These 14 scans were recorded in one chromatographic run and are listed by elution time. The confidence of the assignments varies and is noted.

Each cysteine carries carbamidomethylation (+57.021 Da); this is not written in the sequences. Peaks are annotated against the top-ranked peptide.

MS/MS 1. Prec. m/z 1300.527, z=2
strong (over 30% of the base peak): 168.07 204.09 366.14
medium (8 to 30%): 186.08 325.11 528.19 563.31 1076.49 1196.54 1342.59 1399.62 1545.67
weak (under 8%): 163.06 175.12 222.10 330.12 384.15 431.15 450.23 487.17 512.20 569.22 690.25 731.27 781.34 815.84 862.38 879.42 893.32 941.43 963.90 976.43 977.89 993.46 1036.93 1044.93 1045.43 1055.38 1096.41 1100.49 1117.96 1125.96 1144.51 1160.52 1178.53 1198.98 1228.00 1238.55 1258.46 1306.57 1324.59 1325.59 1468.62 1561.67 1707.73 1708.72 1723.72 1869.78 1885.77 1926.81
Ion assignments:
  175.12 y1
  450.23 y4
  563.31 y5
  879.42 y8
  431.15 b4
  168.07 oxonium HexNAc-2H2O
  186.08 oxonium HexNAc-H2O
  204.09 oxonium HexNAc
  366.14 oxonium HexHexNAc
  512.20 oxonium HexHexNAcFuc
  528.19 oxonium Hex2HexNAc
  781.34 Y3++
  993.46 Y0
  1196.54 Y1
  1342.59 Y1+Fuc
  1399.62 Y2
  1545.67 Y2+Fuc
  1561.67 Y3
  1723.72 Y4
  1885.77 Y5
Suggested sequence: N(HexNAc4Hex4Fuc1)NSDISSTR [probable]
Mods: an N-glycan of composition HexNAc4Hex4Fuc1 on N1; Neutral mass: 2599.039 Da

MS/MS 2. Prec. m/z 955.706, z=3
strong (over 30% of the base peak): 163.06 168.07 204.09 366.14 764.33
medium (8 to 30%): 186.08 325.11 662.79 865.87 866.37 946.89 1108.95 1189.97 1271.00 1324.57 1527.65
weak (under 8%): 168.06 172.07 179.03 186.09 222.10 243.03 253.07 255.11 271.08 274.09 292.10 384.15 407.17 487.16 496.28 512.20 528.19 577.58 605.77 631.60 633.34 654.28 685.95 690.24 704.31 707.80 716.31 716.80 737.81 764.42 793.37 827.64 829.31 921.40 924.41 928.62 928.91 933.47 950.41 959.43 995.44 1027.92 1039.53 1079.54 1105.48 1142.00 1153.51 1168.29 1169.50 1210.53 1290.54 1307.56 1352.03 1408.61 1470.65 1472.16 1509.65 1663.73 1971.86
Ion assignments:
  496.28 y4
  633.34 y5
  793.37 y6
  924.41 y7
  995.44 y8
  1153.51 y10
  1210.53 y11
  605.77 y11++
  172.07 b2
  829.31 b8
  384.15 b5-NH3
  168.07 oxonium HexNAc-2H2O
  186.08 oxonium HexNAc-H2O
  204.09 oxonium HexNAc
  366.14 oxonium HexHexNAc
  528.19 oxonium Hex2HexNAc
  577.58 Y2+++
  631.60 Y3+++
  662.79 Y0++
  764.33 Y1++
  865.87 Y2++
  946.89 Y3++
  1027.92 Y4++
  1108.95 Y5++
  1324.57 Y0
  1527.65 Y1
  866.37 Y2++ isotope
Suggested sequence: NGSAAMCHFTTK carrying about 1541 Da of N-glycan of unsettled composition [probable]
Neutral mass: 2864.096 Da

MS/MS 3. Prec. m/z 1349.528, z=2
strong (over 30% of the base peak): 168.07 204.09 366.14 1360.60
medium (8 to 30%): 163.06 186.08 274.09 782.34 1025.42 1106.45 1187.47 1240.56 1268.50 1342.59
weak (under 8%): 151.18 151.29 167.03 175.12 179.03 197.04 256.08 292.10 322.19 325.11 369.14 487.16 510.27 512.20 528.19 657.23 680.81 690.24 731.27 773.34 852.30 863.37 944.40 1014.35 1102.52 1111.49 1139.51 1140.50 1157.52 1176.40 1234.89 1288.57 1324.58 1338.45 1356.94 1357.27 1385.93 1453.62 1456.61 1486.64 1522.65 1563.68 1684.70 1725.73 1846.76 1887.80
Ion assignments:
  175.12 y1
  322.19 y2
  510.27 y4
  369.14 b3-H2O
  168.07 oxonium HexNAc-2H2O
  186.08 oxonium HexNAc-H2O
  204.09 oxonium HexNAc
  366.14 oxonium HexHexNAc
  528.19 oxonium Hex2HexNAc
  680.81 Y1++
  782.34 Y2++
  863.37 Y3++
  944.40 Y4++
  1025.42 Y5++
  1157.52 Y0
  1360.60 Y1
  1563.68 Y2
  1725.73 Y3
  1887.80 Y4
Suggested sequence: EEQFNSTFR, glycosylated (about 1541 Da of glycan, composition uncertain) [probable]
Neutral mass: 2697.041 Da

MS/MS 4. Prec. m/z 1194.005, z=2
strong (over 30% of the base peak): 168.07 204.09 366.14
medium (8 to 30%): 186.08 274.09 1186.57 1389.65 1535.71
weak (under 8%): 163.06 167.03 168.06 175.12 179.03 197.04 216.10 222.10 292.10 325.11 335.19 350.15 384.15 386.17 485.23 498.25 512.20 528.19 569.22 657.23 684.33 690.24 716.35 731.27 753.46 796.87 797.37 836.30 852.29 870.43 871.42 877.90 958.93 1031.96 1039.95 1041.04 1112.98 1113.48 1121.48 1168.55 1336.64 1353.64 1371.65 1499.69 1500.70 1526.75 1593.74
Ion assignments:
  335.19 y3
  498.25 y4
  684.33 y5
  870.43 y7
  216.10 b2
  386.17 b4-H2O
  485.23 b5-H2O
  168.07 oxonium HexNAc-2H2O
  186.08 oxonium HexNAc-H2O
  204.09 oxonium HexNAc
  366.14 oxonium HexHexNAc
  512.20 oxonium HexHexNAcFuc
  528.19 oxonium Hex2HexNAc
  796.87 Y2++
  877.90 Y3++
  958.93 Y4++
  1039.95 Y5++
  1186.57 Y0
  1389.65 Y1
  1535.71 Y1+Fuc
Suggested sequence: NTTSVWYTSK plus an N-glycan near 1200 Da; its composition is open [probable]
Neutral mass: 2385.995 Da

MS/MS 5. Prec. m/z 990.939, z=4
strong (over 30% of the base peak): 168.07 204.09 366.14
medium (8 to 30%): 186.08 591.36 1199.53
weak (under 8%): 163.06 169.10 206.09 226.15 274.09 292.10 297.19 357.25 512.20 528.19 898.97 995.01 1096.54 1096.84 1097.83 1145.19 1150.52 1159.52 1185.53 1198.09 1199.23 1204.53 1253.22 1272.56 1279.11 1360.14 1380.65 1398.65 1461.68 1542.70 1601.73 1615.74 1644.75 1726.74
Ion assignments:
  357.25 y3
  591.36 y5
  169.10 b2
  297.19 b3
  1398.65 b13
  1380.65 b13-H2O
  1615.74 b15-NH3
  168.07 oxonium HexNAc-2H2O
  186.08 oxonium HexNAc-H2O
  204.09 oxonium HexNAc
  366.14 oxonium HexHexNAc
  512.20 oxonium HexHexNAcFuc
  528.19 oxonium Hex2HexNAc
  995.01 Y0++
  1096.54 Y1++
  1198.09 Y2++
  1279.11 Y3++
  1360.14 Y4++
  226.15 int PK
Suggested sequence: APKPVEMVENSTDPHPIK with an N-glycan of about 1972 Da, composition not settled [probable]
Neutral mass: 3959.727 Da

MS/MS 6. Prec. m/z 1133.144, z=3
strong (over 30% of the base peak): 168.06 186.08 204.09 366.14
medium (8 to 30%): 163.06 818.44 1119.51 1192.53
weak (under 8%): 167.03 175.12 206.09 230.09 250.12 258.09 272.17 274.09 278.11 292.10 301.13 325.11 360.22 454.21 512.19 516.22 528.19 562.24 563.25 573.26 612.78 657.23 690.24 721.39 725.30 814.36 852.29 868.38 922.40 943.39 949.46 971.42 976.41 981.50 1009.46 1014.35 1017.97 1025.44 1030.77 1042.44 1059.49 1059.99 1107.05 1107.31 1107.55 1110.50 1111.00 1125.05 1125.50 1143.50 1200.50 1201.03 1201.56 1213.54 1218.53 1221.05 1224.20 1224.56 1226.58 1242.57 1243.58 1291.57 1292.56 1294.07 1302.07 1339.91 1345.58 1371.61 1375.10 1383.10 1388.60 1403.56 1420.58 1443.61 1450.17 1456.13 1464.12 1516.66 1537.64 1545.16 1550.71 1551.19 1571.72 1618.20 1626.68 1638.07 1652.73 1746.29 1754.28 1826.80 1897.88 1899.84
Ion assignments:
  360.22 y3
  721.39 y6
  818.44 y7
  981.50 y8
  278.11 b2
  562.24 b4
  725.30 b5
  250.12 a2
  168.06 oxonium HexNAc-2H2O
  186.08 oxonium HexNAc-H2O
  204.09 oxonium HexNAc
  366.14 oxonium HexHexNAc
  512.19 oxonium HexHexNAcFuc
  528.19 oxonium Hex2HexNAc
  814.36 Y2+++
  868.38 Y3+++
  922.40 Y4+++
  976.41 Y5+++
  1017.97 Y0++
  1119.51 Y1++
  1192.53 Y1+Fuc++
  1221.05 Y2++
  1294.07 Y2+Fuc++
  1302.07 Y3++
  1383.10 Y4++
  1464.12 Y5++
  301.13 int HY
  573.26 int PPTYN
Suggested sequence: NYFHYNQSYPPTYNVK plus an N-glycan near 1362 Da; its composition is open [probable]
Neutral mass: 3396.410 Da

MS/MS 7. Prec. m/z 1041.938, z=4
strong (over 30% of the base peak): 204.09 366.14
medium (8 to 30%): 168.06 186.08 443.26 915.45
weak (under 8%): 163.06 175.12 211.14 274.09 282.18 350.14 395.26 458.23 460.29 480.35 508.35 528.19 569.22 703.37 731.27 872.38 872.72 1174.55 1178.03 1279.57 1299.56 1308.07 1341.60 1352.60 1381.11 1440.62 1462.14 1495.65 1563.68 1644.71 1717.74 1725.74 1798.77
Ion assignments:
  175.12 y1
  460.29 y4
  703.37 y6
  915.45 y8
  458.23 y8++
  1174.55 y10
  1495.65 y13
  1440.62 b13
  443.26 y4-NH3
  168.06 oxonium HexNAc-2H2O
  186.08 oxonium HexNAc-H2O
  204.09 oxonium HexNAc
  366.14 oxonium HexHexNAc
  528.19 oxonium Hex2HexNAc
  1178.03 Y0++
  1279.57 Y1++
  1352.60 Y1+Fuc++
  1381.11 Y2++
  1462.14 Y3++
Suggested sequence: GLTFQQN(HexNAc5Hex4Fuc1)ASSM(ox)CVPDQDTAIR [probable]
Mods: an N-glycan of composition HexNAc5Hex4Fuc1 on N7 and oxidation on M11; Neutral mass: 4163.723 Da

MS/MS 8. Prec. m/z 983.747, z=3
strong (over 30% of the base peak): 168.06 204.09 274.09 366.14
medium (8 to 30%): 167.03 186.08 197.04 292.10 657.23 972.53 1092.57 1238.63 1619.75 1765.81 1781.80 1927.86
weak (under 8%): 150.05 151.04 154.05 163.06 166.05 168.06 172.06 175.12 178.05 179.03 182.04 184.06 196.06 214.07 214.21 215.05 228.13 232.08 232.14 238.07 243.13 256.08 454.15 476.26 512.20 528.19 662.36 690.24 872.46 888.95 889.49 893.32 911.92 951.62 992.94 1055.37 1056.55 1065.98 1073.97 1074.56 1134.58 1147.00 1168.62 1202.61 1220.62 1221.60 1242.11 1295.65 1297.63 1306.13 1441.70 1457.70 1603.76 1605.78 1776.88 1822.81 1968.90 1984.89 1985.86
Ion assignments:
  175.12 y1
  232.14 y2
  476.26 y4
  662.36 y6
  228.13 b2
  168.06 oxonium HexNAc-2H2O
  186.08 oxonium HexNAc-H2O
  204.09 oxonium HexNAc
  274.09 oxonium NeuAc-H2O
  292.10 oxonium NeuAc
  366.14 oxonium HexHexNAc
  512.20 oxonium HexHexNAcFuc
  528.19 oxonium Hex2HexNAc
  657.23 oxonium HexHexNAcNeuAc
  889.49 Y0
  1092.57 Y1
  1238.63 Y1+Fuc
  1295.65 Y2
  1441.70 Y2+Fuc
  1457.70 Y3
  1619.75 Y4
  1781.80 Y5
Suggested sequence: N(HexNAc4Hex5Fuc1NeuAc1)ISVMLGR [probable]
Mods: an N-glycan of composition HexNAc4Hex5Fuc1NeuAc1 on N1; Neutral mass: 2948.219 Da

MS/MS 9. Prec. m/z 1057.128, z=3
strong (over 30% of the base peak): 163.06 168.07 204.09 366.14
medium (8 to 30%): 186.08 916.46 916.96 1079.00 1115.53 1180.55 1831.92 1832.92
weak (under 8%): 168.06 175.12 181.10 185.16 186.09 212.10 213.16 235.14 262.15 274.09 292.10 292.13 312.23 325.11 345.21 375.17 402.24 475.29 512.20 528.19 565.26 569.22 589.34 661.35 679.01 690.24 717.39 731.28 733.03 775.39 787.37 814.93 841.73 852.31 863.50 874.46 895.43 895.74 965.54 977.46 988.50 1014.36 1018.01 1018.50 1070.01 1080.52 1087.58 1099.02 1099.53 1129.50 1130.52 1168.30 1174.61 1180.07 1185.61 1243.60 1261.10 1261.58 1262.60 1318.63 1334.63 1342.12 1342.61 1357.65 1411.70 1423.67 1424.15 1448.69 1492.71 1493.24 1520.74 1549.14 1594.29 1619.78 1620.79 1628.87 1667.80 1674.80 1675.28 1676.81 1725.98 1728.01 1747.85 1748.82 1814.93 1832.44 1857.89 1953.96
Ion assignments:
  175.12 y1
  262.15 y2
  213.16 b2
  312.23 b3
  475.29 b4
  589.34 b5
  717.39 b6
  895.43 y7-NH3
  185.16 a2
  168.07 oxonium HexNAc-2H2O
  186.08 oxonium HexNAc-H2O
  204.09 oxonium HexNAc
  366.14 oxonium HexHexNAc
  528.19 oxonium Hex2HexNAc
  679.01 Y2+++
  733.03 Y3+++
  814.93 Y0++
  916.46 Y1++
  1018.01 Y2++
  1099.02 Y3++
  1831.92 Y1
  916.96 Y1++ isotope
  1018.50 Y2++ isotope
  1099.53 Y3++ isotope
  1832.92 Y1 isotope
Suggested sequence: IVVYNQPYINYSR plus an N-glycan near 1541 Da; its composition is open [probable]
Neutral mass: 3168.362 Da

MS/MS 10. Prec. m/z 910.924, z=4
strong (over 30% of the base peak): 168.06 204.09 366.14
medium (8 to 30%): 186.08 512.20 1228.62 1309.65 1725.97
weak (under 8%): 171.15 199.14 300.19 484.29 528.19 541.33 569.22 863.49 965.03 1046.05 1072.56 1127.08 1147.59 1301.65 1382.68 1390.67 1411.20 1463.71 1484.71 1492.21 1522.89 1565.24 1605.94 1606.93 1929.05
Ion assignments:
  484.29 y4
  199.14 b2
  300.19 b3
  541.33 b6
  171.15 a2
  168.06 oxonium HexNAc-2H2O
  186.08 oxonium HexNAc-H2O
  204.09 oxonium HexNAc
  366.14 oxonium HexHexNAc
  512.20 oxonium HexHexNAcFuc
  528.19 oxonium Hex2HexNAc
  863.49 Y1++
  965.03 Y2++
  1046.05 Y3++
  1127.08 Y4++
  1522.89 Y0
  1725.97 Y1
  1929.05 Y2
Suggested sequence: VVTVAALGTNISIHK with an N-glycan of about 2118 Da, composition not settled [probable]
Neutral mass: 3639.667 Da

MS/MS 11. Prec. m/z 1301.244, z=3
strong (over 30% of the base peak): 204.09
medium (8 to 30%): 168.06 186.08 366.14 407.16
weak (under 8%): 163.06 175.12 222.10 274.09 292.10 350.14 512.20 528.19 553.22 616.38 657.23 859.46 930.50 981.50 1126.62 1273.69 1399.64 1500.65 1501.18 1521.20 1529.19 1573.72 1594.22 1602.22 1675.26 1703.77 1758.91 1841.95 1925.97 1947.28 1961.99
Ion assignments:
  175.12 y1
  616.38 y5
  859.46 y8
  930.50 y9
  1126.62 y11
  1273.69 y12
  168.06 oxonium HexNAc-2H2O
  186.08 oxonium HexNAc-H2O
  204.09 oxonium HexNAc
  274.09 oxonium NeuAc-H2O
  292.10 oxonium NeuAc
  366.14 oxonium HexHexNAc
  512.20 oxonium HexHexNAcFuc
  528.19 oxonium Hex2HexNAc
  657.23 oxonium HexHexNAcNeuAc
  981.50 Y1++
  1758.91 Y0
  1961.99 Y1
Suggested sequence: N(HexNAc6Hex3Fuc1NeuAc1)GSGAVFPVAGADVQTLR with an M+1 precursor [probable]
Mods: an N-glycan of composition HexNAc6Hex3Fuc1NeuAc1 on N1; Neutral mass: 3900.710 Da (M+1 peak)

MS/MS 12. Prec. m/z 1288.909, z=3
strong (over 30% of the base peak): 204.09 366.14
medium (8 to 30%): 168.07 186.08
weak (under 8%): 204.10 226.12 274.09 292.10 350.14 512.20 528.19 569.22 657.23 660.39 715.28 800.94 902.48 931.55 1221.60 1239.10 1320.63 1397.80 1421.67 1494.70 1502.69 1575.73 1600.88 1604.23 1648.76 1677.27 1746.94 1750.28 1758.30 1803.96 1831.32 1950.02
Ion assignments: none
Suggested sequence: no reliable match
Neutral mass: 3863.705 Da

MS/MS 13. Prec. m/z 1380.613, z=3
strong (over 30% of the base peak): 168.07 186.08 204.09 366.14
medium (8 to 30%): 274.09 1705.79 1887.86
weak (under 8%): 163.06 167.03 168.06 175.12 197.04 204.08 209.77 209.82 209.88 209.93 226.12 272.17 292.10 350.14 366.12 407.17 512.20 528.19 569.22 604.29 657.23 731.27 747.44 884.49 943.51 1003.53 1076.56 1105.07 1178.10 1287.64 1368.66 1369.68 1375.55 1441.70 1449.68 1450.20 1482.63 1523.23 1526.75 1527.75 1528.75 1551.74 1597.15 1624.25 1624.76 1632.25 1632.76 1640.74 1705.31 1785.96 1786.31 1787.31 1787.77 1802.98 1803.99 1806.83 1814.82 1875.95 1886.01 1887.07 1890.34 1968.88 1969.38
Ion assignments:
  175.12 y1
  747.44 y7
  884.49 y8
  168.07 oxonium HexNAc-2H2O
  186.08 oxonium HexNAc-H2O
  204.09 oxonium HexNAc
  366.14 oxonium HexHexNAc
  512.20 oxonium HexHexNAcFuc
  528.19 oxonium Hex2HexNAc
  1003.53 Y1++
  1076.56 Y1+Fuc++
  1105.07 Y2++
  1178.10 Y2+Fuc++
  1802.98 Y0
  1803.99 Y0 isotope
Suggested sequence: SVTLQIYNHSLTLSAR, glycosylated (about 2337 Da of glycan, composition uncertain) [probable]
Neutral mass: 4138.817 Da

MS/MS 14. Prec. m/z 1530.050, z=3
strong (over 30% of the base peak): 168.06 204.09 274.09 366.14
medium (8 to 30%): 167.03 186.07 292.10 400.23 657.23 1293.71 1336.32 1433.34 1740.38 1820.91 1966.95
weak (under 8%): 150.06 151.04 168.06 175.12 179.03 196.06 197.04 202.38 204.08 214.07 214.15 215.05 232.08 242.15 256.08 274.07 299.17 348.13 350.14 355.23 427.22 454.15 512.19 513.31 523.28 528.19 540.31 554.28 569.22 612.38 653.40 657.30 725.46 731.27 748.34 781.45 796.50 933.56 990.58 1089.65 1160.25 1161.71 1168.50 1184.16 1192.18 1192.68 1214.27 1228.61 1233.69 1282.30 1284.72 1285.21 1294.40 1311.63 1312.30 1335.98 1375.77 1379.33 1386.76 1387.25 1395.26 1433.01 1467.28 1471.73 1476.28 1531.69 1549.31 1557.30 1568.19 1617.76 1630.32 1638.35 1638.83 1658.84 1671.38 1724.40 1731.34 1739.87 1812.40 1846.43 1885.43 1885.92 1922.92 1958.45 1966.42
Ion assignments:
  175.12 y1
  400.23 y4
  513.31 y5
  612.38 y6
  725.46 y7
  796.50 y8
  933.56 y9
  990.58 y10
  1089.65 y11
  1375.77 y14
  242.15 b2
  355.23 b3
  540.31 b5
  653.40 b6
  781.45 b7
  523.28 b5-NH3
  214.15 a2
  168.06 oxonium HexNAc-2H2O
  186.07 oxonium HexNAc-H2O
  204.09 oxonium HexNAc
  274.09 oxonium NeuAc-H2O
  292.10 oxonium NeuAc
  366.14 oxonium HexHexNAc
  528.19 oxonium Hex2HexNAc
  657.23 oxonium HexHexNAcNeuAc
  1192.18 Y0++
  1293.71 Y1++
  1395.26 Y2++
  1476.28 Y3++
  1557.30 Y4++
  1638.35 Y5++
  299.17 int INA
  427.22 int NALQ
  1192.68 Y0++ isotope
Suggested sequence: QLINALQINNTAVGHALVLPAGR with an N-glycan of about 2205 Da, composition not settled [probable]
Neutral mass: 4587.128 Da

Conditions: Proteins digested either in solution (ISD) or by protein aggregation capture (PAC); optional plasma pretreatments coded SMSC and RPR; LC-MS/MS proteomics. Digestion enzyme: trypsin. Fragmentation was carried out by HCD.